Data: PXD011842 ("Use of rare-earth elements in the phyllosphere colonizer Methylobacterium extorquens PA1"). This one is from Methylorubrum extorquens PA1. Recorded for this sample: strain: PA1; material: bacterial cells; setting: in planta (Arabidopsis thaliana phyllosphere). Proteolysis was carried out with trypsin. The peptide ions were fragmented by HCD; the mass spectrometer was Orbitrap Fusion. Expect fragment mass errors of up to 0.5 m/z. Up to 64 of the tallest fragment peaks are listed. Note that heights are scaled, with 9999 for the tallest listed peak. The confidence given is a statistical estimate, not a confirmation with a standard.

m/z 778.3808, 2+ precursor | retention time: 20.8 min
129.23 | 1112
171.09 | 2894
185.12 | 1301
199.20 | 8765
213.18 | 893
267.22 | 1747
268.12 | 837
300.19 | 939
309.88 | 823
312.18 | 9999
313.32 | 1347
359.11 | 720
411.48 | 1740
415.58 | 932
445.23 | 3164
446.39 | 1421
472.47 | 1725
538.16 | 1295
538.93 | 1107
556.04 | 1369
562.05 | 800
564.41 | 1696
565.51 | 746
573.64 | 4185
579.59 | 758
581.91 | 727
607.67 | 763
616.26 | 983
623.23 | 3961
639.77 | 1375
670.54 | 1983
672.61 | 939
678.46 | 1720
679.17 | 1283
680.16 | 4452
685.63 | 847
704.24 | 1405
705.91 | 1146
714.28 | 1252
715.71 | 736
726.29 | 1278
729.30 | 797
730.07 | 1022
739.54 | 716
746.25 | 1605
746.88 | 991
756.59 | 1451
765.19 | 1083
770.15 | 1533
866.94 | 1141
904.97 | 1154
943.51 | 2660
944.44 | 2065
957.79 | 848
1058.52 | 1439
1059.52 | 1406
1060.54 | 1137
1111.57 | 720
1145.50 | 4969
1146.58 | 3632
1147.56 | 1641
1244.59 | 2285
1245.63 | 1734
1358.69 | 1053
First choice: VVIVSN[+0.9840]GC[+57.0215]GSHPNSK - 95%
Monoisotopic mass: 1554.7460 Da | Mass error: +0.6 ppm | Matched intensity: 53% | Backbone bonds with an ion: 8 of 14 | Precursor neutral mass: 1554.747 Da | Residues whose order the peaks leave open: G7-C8, G9-H11, P12-K15
Fragment assignments:
m/z 445.23: y4
m/z 726.29: y7
m/z 943.51: y9
m/z 472.47: y9^2
m/z 1058.52: y10
m/z 1145.50: y11
m/z 573.64: y11^2
m/z 1244.59: y12
m/z 623.23: y12^2
m/z 729.30: y14^2
m/z 199.20: b2
m/z 312.18: b3
m/z 411.48: b4
m/z 1111.57: b11
m/z 129.23: y1-H2O
m/z 171.09: a2
m/z 564.41: y5-H2O or y11-H2O^2
m/z 670.54: b7 or y13-H2O^2
m/z 1146.58: y11 13C
m/z 1245.63: y12 13C